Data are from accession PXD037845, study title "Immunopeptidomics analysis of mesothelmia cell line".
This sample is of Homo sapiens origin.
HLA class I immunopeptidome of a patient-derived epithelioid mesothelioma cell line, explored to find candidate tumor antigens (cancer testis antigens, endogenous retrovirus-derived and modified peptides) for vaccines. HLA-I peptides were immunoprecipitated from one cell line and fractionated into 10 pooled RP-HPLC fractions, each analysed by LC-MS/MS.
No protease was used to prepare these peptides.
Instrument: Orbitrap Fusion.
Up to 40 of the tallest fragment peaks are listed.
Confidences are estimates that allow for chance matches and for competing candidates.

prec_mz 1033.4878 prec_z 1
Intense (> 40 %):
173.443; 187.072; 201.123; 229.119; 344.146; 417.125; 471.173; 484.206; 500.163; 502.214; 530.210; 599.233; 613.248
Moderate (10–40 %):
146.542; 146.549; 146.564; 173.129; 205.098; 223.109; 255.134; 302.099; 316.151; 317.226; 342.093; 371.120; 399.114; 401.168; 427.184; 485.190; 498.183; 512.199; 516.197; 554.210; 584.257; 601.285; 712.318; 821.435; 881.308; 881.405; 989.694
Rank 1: GEDDLVTVW
Match confidence: almost certain, 98%
Monoisotopic mass: 1032.4764 Da
Precursor mass error: +4.0 ppm
Bonds covered: 5 of 8
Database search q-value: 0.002
Order taken from the database: G1-E2, V6-V8
Assignments: 205.098 = y1 | 187.072 = b2 | 302.099 = b3 | 417.125 = b4 | 530.210 = b5 | 399.114 = b4-H2O | 512.199 = b5-H2O | 712.318 = b7-H2O | 502.214 = a5 | 344.146 = internal-DDL